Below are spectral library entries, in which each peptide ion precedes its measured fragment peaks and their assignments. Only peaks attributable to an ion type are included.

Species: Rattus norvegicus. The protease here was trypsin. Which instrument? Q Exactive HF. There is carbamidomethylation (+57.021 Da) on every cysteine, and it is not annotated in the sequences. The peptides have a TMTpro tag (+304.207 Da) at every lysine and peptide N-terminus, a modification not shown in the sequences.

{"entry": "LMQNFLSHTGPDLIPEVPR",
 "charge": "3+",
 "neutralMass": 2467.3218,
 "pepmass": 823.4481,
 "peak_list": [[110.0712, 595, "imm(H)"], [120.0807, 332, "imm(F)"], [175.1189, 92, "y1"], [225.0983, 87, "internal-SH"], [239.1138, 62, "internal-HT"], [255.1452, 114, "y2-NH3"], [272.1717, 118, "y2"], [305.2145, 65, "whole tag"], [371.2402, 150, "y3"], [390.3037, 85, "a1"], [418.2986, 403, "b1"], [549.3390, 174, "b2"], [597.3355, 526, "y5"], [677.3977, 261, "b3"], [710.4204, 104, "y6"], [791.4407, 609, "b4"], [910.5140, 123, "a5"], [938.5091, 516, "b5"], [1035.5830, 424, "y9"], [1051.5934, 281, "b6"], [1092.6058, 999, "y10"], [1120.6167, 108, "b7-H2O"], [1138.6254, 380, "b7"], [1175.6422, 67, "y11-H2O"], [1193.6528, 719, "y11"], [1247.6899, 68, "a8"], [1257.6725, 98, "b8-H2O"], [1275.6844, 92, "b8"], [1312.6996, 158, "y12-H2O"], [1330.7147, 300, "y12"], [1348.7371, 75, "a9"], [1376.7325, 106, "b9"], [1399.7336, 112, "y13-H2O"], [1415.7441, 100, "b10-H2O"], [1417.7448, 314, "y13"], [1433.7542, 86, "b10"], [1627.8165, 77, "b12-H2O"], [1758.9142, 100, "b13"], [1871.9995, 103, "b14"], [2294.1990, 75, "b18"]]}
Chance of being right: 0.99

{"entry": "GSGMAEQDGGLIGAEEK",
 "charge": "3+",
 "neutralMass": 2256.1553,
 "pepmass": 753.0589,
 "peak_list": [[171.1128, 42, "internal-GL"], [201.0870, 96, "internal-AE"], [230.0772, 46, "internal-DGG"], [240.0979, 63, "internal-EQ-H2O"], [244.0928, 80, "internal-QD"], [258.1085, 56, "internal-EQ"], [301.1143, 58, "internal-QDG"], [305.2146, 66, "whole tag"], [329.1437, 24, "internal-AEQ"], [355.1250, 56, "internal-EQD-H2O"], [358.1359, 60, "internal-QDGG"], [362.2361, 38, "b1"], [373.1354, 33, "internal-EQD"], [444.1728, 28, "internal-AEQD"], [449.2680, 42, "b2"], [451.3200, 394, "y1"], [506.2894, 115, "b3"], [562.3521, 44, "y2-H2O"], [580.3625, 330, "y2"], [609.3351, 66, "a4"], [637.3300, 671, "b4"], [680.3732, 37, "a5"], [691.3961, 74, "y3-H2O"], [708.3668, 825, "b5"], [709.4062, 293, "y3"], [780.4424, 207, "y4"], [809.4156, 43, "a6"], [819.4543, 60, "y5-H2O"], [837.4083, 732, "b6"], [837.4650, 999, "y5"], [947.4556, 46, "b7-H2O"], [950.5461, 316, "y6"], [965.4672, 186, "b7"], [1062.4849, 85, "b8-H2O"], [1080.4955, 226, "b8"], [1119.5016, 59, "b9-H2O"], [1137.5166, 208, "b9"], [1166.5417, 27, "a10"], [1176.5238, 158, "b10-H2O"], [1194.5380, 781, "b10"], [1279.6260, 75, "a11"], [1289.6105, 34, "b11-H2O"], [1307.6219, 219, "b11"]]}
Chance of being right: 0.99

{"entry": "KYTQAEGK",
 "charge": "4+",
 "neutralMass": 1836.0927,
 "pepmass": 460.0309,
 "peak_list": [[173.0919, 64, "internal-AE-CO"], [183.0763, 42, "internal-AE-H2O"], [201.0869, 43, "internal-AE"], [212.1030, 55, "internal-TQ-H2O"], [226.1635, 84, "y1 2+"], [230.1135, 99, "internal-TQ"], [254.6742, 67, "y2 2+"], [305.2145, 433, "whole tag"], [310.1903, 43, "y3-H2O 2+"], [451.3200, 157, "y1"], [508.3413, 731, "y2"], [619.3737, 115, "y3-H2O"], [637.3840, 309, "y3"], [690.4116, 23, "y4-H2O"], [708.4210, 276, "y4"], [819.4527, 45, "y5-NH3"], [872.5850, 454, "a2"], [900.5795, 999, "b2"], [973.6329, 85, "a3"], [983.6163, 334, "b3-H2O"], [1001.6272, 372, "b3"], [1101.6912, 80, "a4"], [1129.6860, 194, "b4"], [1200.7198, 89, "b5"]]}
Chance of being right: 0.99